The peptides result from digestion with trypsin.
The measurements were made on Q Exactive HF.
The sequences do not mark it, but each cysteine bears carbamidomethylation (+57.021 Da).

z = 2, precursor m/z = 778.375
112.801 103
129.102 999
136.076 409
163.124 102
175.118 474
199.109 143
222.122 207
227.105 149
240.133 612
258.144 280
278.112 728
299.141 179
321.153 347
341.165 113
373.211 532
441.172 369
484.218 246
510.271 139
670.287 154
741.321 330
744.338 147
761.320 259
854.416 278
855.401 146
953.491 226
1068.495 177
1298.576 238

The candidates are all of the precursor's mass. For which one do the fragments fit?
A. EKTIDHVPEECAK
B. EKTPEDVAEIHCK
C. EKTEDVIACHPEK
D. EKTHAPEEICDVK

The answer is EKTEDVIACHPEK, option C.

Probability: 99%
Labelled peaks:
* 373.21 = y3 +PEK
* 510.27 = y4 +H
* 670.29 = y5 +C
* 741.32 = y6 +A
* 854.42 = y7 +I
* 953.49 = y8 +V
* 1068.50 = y9 +D
* 258.14 = b2 +EK
* 129.10 = y1-H2O
* 240.13 = b2-H2O